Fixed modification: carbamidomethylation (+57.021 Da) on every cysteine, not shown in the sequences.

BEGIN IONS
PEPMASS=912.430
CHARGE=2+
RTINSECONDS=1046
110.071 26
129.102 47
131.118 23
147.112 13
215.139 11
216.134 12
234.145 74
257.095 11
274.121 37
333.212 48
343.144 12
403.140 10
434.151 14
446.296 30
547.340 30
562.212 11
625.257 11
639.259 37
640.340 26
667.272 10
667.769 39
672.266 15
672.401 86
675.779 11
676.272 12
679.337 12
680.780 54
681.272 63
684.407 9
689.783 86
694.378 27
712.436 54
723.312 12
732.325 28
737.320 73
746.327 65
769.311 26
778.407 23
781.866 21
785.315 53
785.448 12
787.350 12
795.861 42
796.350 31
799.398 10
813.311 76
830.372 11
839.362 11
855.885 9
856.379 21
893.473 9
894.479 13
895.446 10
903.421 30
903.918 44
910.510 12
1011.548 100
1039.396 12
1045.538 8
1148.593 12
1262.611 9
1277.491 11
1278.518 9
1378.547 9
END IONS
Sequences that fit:
1. LCCQNHPETHTLVSK, 99%
Mods: only the fixed ones
Chemical formula: C75H122N24O25S2
Protein: NFX1-type zinc finger-containing protein 1 (ZNFX1, Q9P2E3)
Species: Homo sapiens
Precursor neutral mass: 1822.845 Da
Peak labels: y9 = 1011.548 | b11 2+ = 689.783 | b6 = 813.311 | y2 = 234.145 | b12-H2O 2+ = 737.320 | b12 2+ = 746.327 | b11-NH3 2+ = 681.272 | b11-H2O 2+ = 680.780 | a6 = 785.315 | y3 = 333.212 | y1-H2O = 129.102 | p-NH3 2+ = 903.918 | b13 2+ = 795.861 | b10 2+ = 639.259 | b2 = 274.121 | y5 = 547.340 | y4 = 446.296 | p-H2O 2+ = 903.421 | immonium H = 110.071 | b3 = 434.151 | y1 = 147.112 | y7 = 785.448 | b8 = 1039.396 | internal PETHTL = 679.337 | y2-H2O = 216.134 | y10 = 1148.593 | b13-NH3 2+ = 787.350 | b4 = 562.212 | b14-H2O 2+ = 830.372 | b10 = 1277.491 | b14 2+ = 839.362 | internal TL = 215.139 | internal CQN = 403.140 | b11 = 1378.547 | y14 2+ = 855.885 | y6 = 684.407

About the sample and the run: Organism: Homo sapiens. Experimental condition: run type: fraction series; strain: MHCC97H; material: cells; health: hepatocellular carcinoma; method: Q Exactive, data-dependent LC-MS/MS. Ions fragmented via HCD.